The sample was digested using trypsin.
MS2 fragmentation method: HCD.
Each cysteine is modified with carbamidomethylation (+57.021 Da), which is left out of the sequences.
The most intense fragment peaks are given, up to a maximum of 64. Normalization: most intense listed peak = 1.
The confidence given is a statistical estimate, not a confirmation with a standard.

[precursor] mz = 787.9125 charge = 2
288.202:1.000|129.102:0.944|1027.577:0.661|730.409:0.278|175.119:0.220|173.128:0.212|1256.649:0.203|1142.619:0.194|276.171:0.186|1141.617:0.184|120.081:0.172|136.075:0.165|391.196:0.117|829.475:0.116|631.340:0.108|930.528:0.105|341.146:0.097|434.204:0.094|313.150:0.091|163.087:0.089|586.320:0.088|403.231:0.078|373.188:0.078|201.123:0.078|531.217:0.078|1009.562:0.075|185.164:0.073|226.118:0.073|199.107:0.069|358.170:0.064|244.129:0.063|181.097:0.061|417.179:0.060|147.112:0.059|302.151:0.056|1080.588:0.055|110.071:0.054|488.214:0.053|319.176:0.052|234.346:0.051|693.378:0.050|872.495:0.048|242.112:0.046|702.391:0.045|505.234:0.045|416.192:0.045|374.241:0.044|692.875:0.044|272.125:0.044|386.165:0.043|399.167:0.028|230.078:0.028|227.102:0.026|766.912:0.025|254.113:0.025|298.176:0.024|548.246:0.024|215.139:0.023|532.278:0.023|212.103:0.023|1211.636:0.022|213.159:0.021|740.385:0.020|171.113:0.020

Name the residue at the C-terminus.
Arginine (R).

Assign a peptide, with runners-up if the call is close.
(carb)-FKDNPTVVVEDLR
Posterior probability: 0.99

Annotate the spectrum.
m/z 175.119: y(1) +R
m/z 288.202: y(2) +L
m/z 403.231: y(3) +D
m/z 532.278: y(4) +E
m/z 631.340: y(5) +V
m/z 730.409: y(6) +V
m/z 829.475: y(7) +V
m/z 930.528: y(8) +T
m/z 1027.577: y(9) +P
m/z 1141.617: y(10) +N
m/z 1256.649: y(11) +D
m/z 692.875: y(12)++ +K
m/z 319.176: b(2) +(carb)-FK
m/z 434.204: b(3) +D
m/z 548.246: b(4) +N
m/z 1009.562: y(9)-H2O
m/z 302.151: b(2)-NH3
m/z 416.192: b(3)-H2O
m/z 417.179: b(3)-NH3
m/z 531.217: b(4)-NH3
m/z 163.087: a(1)
m/z 171.113: int(PT-CO)
m/z 173.128: int(TV-CO)
m/z 181.097: int(PT-H2O)
m/z 199.107: int(PT)
m/z 201.123: int(TV)
m/z 212.103: int(NP)
m/z 230.078: int(DN)
m/z 244.129: int(KD)
m/z 298.176: int(PTV)
m/z 313.150: int(NPT)
m/z 358.170: int(KDN)
m/z 120.081: immonium F
m/z 693.378: y(12)++ 13C
m/z 1142.619: y(10) 13C

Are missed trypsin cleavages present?
Yes, 1; the enzyme did not cut after K2.

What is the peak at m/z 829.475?
m/z 829.475 represents y(7), namely the last 7 residues (VVVEDLR), charge 1+.